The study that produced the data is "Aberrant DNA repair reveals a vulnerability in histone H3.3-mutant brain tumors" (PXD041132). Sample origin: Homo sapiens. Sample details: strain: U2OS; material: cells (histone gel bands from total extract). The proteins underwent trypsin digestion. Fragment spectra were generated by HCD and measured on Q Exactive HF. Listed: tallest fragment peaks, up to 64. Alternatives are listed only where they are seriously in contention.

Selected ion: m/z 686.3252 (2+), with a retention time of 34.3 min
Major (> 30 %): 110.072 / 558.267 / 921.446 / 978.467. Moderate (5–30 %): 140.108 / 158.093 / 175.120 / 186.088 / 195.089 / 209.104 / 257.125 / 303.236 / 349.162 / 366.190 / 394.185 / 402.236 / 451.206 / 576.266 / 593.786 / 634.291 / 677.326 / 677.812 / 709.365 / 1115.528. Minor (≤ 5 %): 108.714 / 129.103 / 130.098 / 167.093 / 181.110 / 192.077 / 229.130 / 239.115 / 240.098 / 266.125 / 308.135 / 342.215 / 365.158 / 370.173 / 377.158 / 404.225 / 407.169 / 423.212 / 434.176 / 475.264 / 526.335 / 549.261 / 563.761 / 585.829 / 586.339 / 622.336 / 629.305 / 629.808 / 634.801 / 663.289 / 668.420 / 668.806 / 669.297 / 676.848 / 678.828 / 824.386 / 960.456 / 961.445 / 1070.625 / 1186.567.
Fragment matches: {"y1": 175.12, "y4": 404.23, "y5": 475.26, "y6": 622.34, "y7": 709.37, "y8": 824.39, "y9": 921.45, "y10": 978.47, "y11": 1115.53, "y11^2+": 558.27, "y12": 1186.57, "y12^2+": 593.79, "y13^2+": 629.31, "b2": 186.09, "b3": 257.13, "b4": 394.19, "b5": 451.21, "b7": 663.29, "y10-H2O": 960.46, "y10-NH3": 961.45, "y11-H2O^2+": 549.26, "b3-H2O": 239.12, "b3-NH3": 240.10, "b4-NH3": 377.16, "b5-NH3": 434.18, "a2": 158.09, "a3": 229.13, "a4": 366.19, "a5": 423.21, "parent-H2O^2+": 677.33, "parent-NH3^2+": 677.81, "int HG-CO": 167.09, "int AH-CO": 181.11, "int HG": 195.09, "int AH": 209.10, "int AHG": 266.13, "int HGPD": 407.17, "H immonium": 110.07, "y13^2+ 13C": 629.81}
Best hit: NAAHGPDSFASAAR, probability 99%
Formula: C57H86N20O20
Mass error: +2.3 ppm
Backbone bonds with an ion: 11 of 13
Source protein: Nucleoside diphosphate kinase homolog 7 (NME7, Q9Y5B8)
Neutral mass: 1370.636 Da